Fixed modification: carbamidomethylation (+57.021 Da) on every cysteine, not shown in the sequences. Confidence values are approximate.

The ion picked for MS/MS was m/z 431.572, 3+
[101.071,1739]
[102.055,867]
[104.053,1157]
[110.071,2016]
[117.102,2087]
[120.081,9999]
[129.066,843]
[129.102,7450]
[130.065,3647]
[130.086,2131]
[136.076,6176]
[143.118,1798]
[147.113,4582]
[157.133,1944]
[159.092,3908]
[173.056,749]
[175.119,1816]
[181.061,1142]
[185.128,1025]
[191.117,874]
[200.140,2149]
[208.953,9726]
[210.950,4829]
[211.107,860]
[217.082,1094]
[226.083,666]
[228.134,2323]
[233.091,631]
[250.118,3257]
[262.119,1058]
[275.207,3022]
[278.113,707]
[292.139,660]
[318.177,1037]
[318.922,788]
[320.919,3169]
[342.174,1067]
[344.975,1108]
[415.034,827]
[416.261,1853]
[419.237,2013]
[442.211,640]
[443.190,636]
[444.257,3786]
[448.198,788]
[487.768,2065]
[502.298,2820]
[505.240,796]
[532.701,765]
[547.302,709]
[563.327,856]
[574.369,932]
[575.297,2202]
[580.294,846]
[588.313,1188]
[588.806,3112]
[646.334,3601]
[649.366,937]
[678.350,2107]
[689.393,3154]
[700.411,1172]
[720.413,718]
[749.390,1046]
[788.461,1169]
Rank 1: VQNYVDWIKK 99%
PTMs: none
Explained intensity: 34%
Backbone bonds with an ion: 7 of 9
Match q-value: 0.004
Protein's organism: Macaca mulatta
Residues the ladder does not order: V1-Q2, W7-I8
Annotation: [(147.113, "y1"), (275.207, "y2"), (574.369, "y4"), (689.393, "y5"), (788.461, "y6"), (228.134, "b2"), (342.174, "b3"), (505.240, "b4"), (129.102, "y1-18"), (130.086, "y1-17"), (588.313, "y9-18(2+)"), (588.806, "y9-17(2+)"), (211.107, "b2-17"), (200.140, "a2"), (101.071, "immonium Q"), (136.076, "immonium Y"), (159.092, "immonium W")]

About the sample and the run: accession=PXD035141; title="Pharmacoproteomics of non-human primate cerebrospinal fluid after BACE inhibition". organism=Macaca mulatta. Experimental condition: material: cerebrospinal fluid. Digestion was done with trypsin. The spectra come from Q Exactive, and fragmentation was by HCD.